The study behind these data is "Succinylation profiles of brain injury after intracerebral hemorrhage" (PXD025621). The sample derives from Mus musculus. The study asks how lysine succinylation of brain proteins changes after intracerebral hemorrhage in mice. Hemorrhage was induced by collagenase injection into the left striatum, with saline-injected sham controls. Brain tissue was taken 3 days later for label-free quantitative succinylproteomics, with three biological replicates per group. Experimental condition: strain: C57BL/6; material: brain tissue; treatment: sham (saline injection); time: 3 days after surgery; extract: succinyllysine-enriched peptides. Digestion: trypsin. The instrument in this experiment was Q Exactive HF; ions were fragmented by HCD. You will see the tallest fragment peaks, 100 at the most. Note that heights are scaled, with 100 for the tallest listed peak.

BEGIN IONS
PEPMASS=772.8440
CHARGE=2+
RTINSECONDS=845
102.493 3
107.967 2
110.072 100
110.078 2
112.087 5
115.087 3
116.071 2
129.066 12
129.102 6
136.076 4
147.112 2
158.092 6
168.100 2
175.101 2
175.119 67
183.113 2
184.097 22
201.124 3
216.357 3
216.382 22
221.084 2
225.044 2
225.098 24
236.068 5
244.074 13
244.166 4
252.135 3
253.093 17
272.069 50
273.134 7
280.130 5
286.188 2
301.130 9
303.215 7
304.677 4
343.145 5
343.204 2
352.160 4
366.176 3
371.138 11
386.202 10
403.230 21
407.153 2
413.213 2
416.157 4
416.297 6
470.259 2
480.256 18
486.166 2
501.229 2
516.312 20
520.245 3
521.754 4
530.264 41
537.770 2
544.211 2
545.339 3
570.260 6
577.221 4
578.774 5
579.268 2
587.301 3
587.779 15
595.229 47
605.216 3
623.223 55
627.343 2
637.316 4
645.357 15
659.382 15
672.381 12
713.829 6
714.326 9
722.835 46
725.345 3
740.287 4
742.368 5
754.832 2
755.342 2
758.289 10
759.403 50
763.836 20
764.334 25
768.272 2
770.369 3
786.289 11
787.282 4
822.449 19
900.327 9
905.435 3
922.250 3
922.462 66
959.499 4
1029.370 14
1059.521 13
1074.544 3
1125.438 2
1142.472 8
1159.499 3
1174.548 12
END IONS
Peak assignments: imm. H = 110.07, y1 = 175.12, y6 = 922.46, b5 = 623.22, b2 = 272.07, y5 = 759.40, a5 = 595.23, y7(2+) = 530.26, prec-NH3(2+) = 764.33, internal DH-CO = 225.10, y2 = 403.23, y3 = 516.31, prec-H2O(2+) = 763.84, internal DH = 253.09, y8(2+) = 587.78, y4 = 645.36, b8 = 1029.37, y7 = 1059.52, a2 = 244.07, y8 = 1174.55, b6 = 786.29, b3 = 371.14, y2-NH3 = 386.20, a6 = 758.29, b7 = 900.33, internal HY = 301.13, internal HY-CO = 273.13, y1-NH3 = 158.09, imm. R-NH3 = 112.09, a3 = 343.15, y8-H2O(2+) = 578.77, y5-NH3 = 742.37, internal DHY = 416.16, y9(2+) = 637.32, internal VDH = 352.16, y7-NH3(2+) = 521.75, imm. Y = 136.08, b5-H2O = 605.22, y6-NH3 = 905.44, b4 = 486.17, internal YNE = 407.15, b6-H2O = 768.27, y8-NH3(2+) = 579.27, y4-H2O = 627.34, b9-NH3 = 1125.44, internal HYNE = 544.21
Hits:
1. (pyro)-QC(cam)VDHYNEIK(succ)R (firm)
Mods: cyclisation to pyroglutamate on the N-terminus, carbamidomethylation on C2 and succinylation on K10; Chemical formula: C65H97N19O23S; Explained intensity: 71%; Bonds covered: 9 of 10; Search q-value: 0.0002; Measured neutral mass: 1543.673 Da; Order not fixed by the main ion series: Q1-C2